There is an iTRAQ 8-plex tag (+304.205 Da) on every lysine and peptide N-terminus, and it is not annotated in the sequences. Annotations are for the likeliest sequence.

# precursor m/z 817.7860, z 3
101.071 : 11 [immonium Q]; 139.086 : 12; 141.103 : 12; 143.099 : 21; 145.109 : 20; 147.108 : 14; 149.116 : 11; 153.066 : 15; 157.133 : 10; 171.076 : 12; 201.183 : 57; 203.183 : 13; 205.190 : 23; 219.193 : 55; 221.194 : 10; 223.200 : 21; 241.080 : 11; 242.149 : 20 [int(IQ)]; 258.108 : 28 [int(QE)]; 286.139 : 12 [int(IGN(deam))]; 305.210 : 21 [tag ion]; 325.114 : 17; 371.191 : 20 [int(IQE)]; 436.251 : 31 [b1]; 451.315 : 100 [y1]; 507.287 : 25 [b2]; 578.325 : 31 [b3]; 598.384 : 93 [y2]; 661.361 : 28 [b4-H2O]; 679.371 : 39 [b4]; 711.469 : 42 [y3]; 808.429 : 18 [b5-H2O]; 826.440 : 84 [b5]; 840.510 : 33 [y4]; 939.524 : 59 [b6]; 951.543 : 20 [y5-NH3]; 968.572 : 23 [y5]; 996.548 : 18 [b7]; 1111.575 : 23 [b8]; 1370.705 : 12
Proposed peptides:
1) MAATFIGN(deam)STAIQELFK (confidence 95%)
Modified residues: deamidation on N8
Matched intensity: 69%

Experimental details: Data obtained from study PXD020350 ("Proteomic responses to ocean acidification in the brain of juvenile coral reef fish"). The sample was prepared from Acanthochromis polyacanthus. The study examines how elevated CO2 (short-term, long-term developmental and inter-generational exposure) affects the brain proteome of 5-week-old juvenile spiny damselfish whose parents were either behaviourally sensitive or tolerant to elevated CO2. Pools of three brains per treatment and parental phenotype were labelled with iTRAQ 8-plex, giving two experiments (two family lines) each mixing four CO2 treatments for two parental phenotypes. The sample: material: whole brain; time: juvenile, 5 weeks old; extract: protein, tryptic peptides, SCX fractionated; mixed channels: control and elevated CO2 (short-term, long-term, inter-generational) for sensitive and tolerant parental phenotypes. Digestion: trypsin. What were the spectra measured on? Q Exactive HF.